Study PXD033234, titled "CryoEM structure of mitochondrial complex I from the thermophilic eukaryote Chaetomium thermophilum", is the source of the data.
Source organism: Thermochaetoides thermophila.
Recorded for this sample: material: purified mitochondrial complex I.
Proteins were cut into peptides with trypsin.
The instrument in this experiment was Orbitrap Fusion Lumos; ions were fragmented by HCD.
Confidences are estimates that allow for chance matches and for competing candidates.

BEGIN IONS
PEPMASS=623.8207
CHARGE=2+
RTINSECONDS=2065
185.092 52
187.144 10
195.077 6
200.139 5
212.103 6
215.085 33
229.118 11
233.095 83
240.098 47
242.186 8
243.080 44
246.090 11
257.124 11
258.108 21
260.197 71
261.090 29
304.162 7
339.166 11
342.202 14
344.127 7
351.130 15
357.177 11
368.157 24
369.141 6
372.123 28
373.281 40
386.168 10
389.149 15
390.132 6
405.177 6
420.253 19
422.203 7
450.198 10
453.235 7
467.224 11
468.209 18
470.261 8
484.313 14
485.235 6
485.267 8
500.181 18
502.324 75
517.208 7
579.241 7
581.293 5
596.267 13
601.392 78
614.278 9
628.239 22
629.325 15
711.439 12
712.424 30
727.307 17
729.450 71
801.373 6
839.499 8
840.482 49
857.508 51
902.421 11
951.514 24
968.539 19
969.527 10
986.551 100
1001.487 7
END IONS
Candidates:
- EMEQQVEILK, probability 99%
Modified residues: none | Calculated monoisotopic mass: 1245.6275 Da | Explained intensity: 78% | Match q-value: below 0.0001 | Species: Chaetomium thermophilum | Residues the ladder does not order: E1-M2, L9-K10
Peak annotations:
  986.551 y(8)
  233.095 a(2)
  601.392 y(5)
  502.324 y(4)
  260.197 y(2)
  729.450 y(6)
  857.508 y(7)
  840.482 y(7)-NH3
  240.098 internal-EQ-H2O
  243.080 b(2)-H2O
  373.281 y(3)
  712.424 y(6)-NH3
  261.090 b(2)
  372.123 b(3)-H2O
  368.157 internal-EQQ-H2O
  628.239 b(5)-H2O
  258.108 internal-EQ
  968.539 y(8)-H2O
  420.253 y(7)-H2O++
  500.181 b(4)-H2O
  727.307 b(6)-H2O
  389.149 internal-MEQ
  484.313 y(4)-H2O
  342.202 internal-VEI
  711.439 y(6)-H2O
  257.124 internal-QQ
  339.166 internal-QVE-H2O
  229.118 internal-VE
  357.177 internal-QVE
  969.527 y(8)-NH3
  386.168 internal-EQQ
  470.261 internal-QVEI
  485.267 y(8)-NH3++
  242.186 y(2)-H2O
  839.499 y(7)-H2O
  517.208 internal-MEQQ
  485.235 internal-EQQV
  390.132 b(3)